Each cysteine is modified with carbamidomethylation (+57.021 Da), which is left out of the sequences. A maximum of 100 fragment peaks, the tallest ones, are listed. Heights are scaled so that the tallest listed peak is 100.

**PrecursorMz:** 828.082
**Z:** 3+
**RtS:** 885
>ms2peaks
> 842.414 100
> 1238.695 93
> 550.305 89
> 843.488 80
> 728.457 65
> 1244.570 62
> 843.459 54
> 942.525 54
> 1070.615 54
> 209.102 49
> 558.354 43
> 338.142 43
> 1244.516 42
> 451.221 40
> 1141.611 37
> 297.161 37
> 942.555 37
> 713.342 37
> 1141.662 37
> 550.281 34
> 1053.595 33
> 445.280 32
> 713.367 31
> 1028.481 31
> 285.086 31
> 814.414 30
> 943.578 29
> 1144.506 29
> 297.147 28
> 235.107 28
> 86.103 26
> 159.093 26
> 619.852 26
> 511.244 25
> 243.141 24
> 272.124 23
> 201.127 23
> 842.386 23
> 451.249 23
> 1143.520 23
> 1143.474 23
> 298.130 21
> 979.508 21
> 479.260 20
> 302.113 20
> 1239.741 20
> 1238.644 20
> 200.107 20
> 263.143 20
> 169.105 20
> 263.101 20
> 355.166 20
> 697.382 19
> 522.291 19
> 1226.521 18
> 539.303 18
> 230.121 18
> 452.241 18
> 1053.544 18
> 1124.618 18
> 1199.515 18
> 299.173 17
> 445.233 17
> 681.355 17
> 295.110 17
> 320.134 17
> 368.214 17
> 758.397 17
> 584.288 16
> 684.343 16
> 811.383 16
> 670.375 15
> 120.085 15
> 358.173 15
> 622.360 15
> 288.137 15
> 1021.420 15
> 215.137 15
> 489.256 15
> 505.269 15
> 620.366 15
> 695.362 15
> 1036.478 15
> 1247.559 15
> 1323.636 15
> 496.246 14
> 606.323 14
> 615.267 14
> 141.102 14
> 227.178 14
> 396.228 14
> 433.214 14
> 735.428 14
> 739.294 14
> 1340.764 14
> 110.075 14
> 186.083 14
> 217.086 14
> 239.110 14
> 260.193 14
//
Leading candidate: AHELVYEWDTPAQVDGILNALK
Confidence: 99%
Competing matches: none
Calculated mass: 2481.2540 Da; Backbone bonds with an ion: 17 of 21; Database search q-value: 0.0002; Protein: Uncharacterized aminotransferase jhp_0673 (jhp_0673, Q9ZLA7); Residues: 97-118; Precursor neutral mass: 2481.224 Da
Peak assignments: b7 842.414; y12 1238.695; b5 550.305; y8 843.488; y7 728.457; b10 1244.570; y10 1070.615; b2 209.102; y5 558.354; b3 338.142; b4 451.221; y9 942.555; y11 1141.662; y10-NH3 1053.595; y4 445.280; b6 713.367; b8 1028.481; imm(W) 159.093; y12²⁺ 619.852; int(VDG) 272.124; b9 1143.520; int(HELV) 479.260; int(WD) 302.113; b10-H2O 1226.521; y11-NH3 1124.618; b3-H2O 320.134; b14-H2O²⁺ 811.383; y13²⁺ 670.375; b6-H2O 695.362; b4-H2O 433.214; y2 260.193

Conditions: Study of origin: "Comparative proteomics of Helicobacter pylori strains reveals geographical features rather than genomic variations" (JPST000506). The sample: organism: Helicobacter pylori. The digesting enzyme was trypsin.